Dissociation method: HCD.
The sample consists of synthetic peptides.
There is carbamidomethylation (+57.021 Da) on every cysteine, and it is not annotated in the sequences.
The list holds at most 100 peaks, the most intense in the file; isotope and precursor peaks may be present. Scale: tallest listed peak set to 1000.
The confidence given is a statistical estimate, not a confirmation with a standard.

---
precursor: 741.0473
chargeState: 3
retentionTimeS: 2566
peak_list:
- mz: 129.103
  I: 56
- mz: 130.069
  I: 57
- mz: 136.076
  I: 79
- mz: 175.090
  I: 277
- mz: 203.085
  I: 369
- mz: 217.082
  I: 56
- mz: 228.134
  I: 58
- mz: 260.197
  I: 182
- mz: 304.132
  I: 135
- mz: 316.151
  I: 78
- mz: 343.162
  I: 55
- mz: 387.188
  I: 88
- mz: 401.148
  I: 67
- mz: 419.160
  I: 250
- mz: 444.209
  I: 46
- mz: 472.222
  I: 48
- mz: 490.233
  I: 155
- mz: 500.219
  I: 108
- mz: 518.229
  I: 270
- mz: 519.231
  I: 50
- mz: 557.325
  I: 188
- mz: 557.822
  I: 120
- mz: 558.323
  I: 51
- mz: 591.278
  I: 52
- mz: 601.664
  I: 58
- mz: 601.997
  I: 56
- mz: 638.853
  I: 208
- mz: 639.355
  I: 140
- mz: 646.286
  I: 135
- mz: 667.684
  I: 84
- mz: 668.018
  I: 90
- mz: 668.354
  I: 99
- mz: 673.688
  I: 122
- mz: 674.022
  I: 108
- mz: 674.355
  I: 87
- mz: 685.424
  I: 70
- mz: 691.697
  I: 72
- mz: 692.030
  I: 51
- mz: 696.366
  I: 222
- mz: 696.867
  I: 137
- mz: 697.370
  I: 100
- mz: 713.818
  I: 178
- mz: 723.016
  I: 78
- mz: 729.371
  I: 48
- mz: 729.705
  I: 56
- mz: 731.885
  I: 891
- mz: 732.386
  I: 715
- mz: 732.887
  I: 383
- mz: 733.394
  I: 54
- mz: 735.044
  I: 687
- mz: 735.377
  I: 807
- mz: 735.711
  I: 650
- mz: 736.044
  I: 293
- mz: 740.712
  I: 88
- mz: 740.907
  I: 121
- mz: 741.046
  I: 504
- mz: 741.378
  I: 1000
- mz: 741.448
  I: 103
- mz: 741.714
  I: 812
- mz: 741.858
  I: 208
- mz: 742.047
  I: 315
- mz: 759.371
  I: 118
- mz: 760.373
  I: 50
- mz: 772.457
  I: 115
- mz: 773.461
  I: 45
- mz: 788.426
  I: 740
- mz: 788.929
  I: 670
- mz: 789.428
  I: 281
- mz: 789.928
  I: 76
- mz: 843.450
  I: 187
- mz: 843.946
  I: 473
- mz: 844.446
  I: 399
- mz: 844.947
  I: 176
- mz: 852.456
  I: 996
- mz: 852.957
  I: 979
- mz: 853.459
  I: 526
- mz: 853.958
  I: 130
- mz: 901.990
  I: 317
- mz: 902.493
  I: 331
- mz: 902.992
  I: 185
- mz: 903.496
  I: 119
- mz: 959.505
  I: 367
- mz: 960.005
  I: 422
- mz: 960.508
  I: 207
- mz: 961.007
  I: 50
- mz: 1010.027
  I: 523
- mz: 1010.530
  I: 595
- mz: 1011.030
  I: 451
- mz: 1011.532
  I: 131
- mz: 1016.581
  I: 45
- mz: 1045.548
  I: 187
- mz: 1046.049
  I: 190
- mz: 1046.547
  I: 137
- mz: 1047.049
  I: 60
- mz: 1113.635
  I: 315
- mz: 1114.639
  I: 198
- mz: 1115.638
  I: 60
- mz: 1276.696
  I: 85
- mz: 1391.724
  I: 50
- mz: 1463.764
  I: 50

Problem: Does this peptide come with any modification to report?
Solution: Modifications to report: none.

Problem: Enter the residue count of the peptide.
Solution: A total of 20 residues.

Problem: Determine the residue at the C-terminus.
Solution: K (lysine).

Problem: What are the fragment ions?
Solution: 260.197 is y2, 685.424 is y6, 772.457 is y7, 1016.581 is y9, 1113.635 is y10, 557.325 is y10 2+, 1276.696 is y11, 638.853 is y11 2+, 1391.724 is y12, 696.366 is y12 2+, 731.885 is y13 2+, 788.426 is y14 2+, 852.456 is y15 2+, 901.990 is y16 2+, 959.505 is y17 2+, 1010.027 is y18 2+, 673.688 is y18 3+, 1045.548 is y19 2+, 697.370 is y19 3+, 203.085 is b2, 304.132 is b3, 419.160 is b4, 518.229 is b5, 646.286 is b6, 759.371 is b7, 129.103 is y1-H2O, 843.450 is y15-H2O 2+, 843.946 is y15-NH3 2+, 401.148 is b4-H2O, 500.219 is b5-H2O, 175.090 is a2, 490.233 is a5, 735.044 is p-H2O 3+, 741.046 is p 3+, 217.082 is internal-TD, 228.134 is internal-VQ, 316.151 is internal-TDV, 343.162 is internal-DVQ, 387.188 is internal-ATDV, 444.209 is internal-TDVQ, 136.076 is imm Y, 519.231 is b5 iso1, 557.822 is y10 2+ iso1, 558.323 is y10 2+ iso2, 639.355 is y11 2+ iso1, 674.022 is y18 3+ iso1, 674.355 is y18 3+ iso2, 696.867 is y12 2+ iso1, 732.386 is y13 2+ iso1, 732.887 is y13 2+ iso2, 733.394 is y13 2+ iso3, 735.377 is p-H2O 3+ iso1, 735.711 is p-H2O 3+ iso2, 736.044 is p-H2O 3+ iso3, 741.378 is p 3+ iso1, 741.714 is p 3+ iso2, 742.047 is p 3+ iso3, 760.373 is b7 iso1, 773.461 is y7 iso1, 788.929 is y14 2+ iso1, 789.428 is y14 2+ iso2, 789.928 is y14 2+ iso3, 844.446 is y15-NH3 2+ iso1, 844.947 is y15-NH3 2+ iso2, 852.957 is y15 2+ iso1, 853.459 is y15 2+ iso2, 853.958 is y15 2+ iso3, 902.493 is y16 2+ iso1, 902.992 is y16 2+ iso2, 903.496 is y16 2+ iso3, 960.005 is y17 2+ iso1, 960.508 is y17 2+ iso2, 961.007 is y17 2+ iso3, 1010.530 is y18 2+ iso1, 1011.030 is y18 2+ iso2, 1011.532 is y18 2+ iso3, 1046.049 is y19 2+ iso1, 1046.547 is y19 2+ iso2, 1047.049 is y19 2+ iso3, 1114.639 is y10 iso1, 1115.638 is y10 iso2

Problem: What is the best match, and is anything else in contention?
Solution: {"MATDVQLADYPLMSPKAELK": 0.99}